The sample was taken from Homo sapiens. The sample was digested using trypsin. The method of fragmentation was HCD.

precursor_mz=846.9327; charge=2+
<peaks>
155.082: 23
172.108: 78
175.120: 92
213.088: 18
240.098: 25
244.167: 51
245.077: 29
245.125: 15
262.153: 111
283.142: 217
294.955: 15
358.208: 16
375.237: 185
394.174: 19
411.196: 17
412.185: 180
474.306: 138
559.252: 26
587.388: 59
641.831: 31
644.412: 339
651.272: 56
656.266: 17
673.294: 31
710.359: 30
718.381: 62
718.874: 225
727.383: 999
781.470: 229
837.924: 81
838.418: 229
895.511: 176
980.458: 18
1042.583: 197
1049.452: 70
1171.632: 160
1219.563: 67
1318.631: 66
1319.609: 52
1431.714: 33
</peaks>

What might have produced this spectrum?
* [Gln->pyro-Glu]-QQPGQEFNHGLVLSR (near certain)

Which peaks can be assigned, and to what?
y1 at 175.120 | y2 at 262.153 | y3 at 375.237 | y4 at 474.306 | y5 at 587.388 | y6 at 644.412 | y7 at 781.470 | y8 at 895.511 | y9 at 1042.583 | y10 at 1171.632 | y13 2+ at 727.383 | b2 at 240.098 | b4 at 394.174 | b6 at 651.272 | b9 at 1049.452 | b11 at 1219.563 | b12 at 1318.631 | b13 at 1431.714 | y2-NH3 at 245.125 | y3-NH3 at 358.208 | y11-NH3 2+ at 641.831 | y13-H2O 2+ at 718.381 | y13-NH3 2+ at 718.874 | parent-H2O 2+ at 837.924 | parent-NH3 2+ at 838.418 | internal PG at 155.082 | internal QPG at 283.142 | internal PGQE at 412.185 | internal PGQEF at 559.252 | internal PGQEFN at 673.294

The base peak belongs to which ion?
m/z 727.383 is labelled y13 2+, which refers to the last 13 residues (PGQEFNHGLVLSR), charge 2+.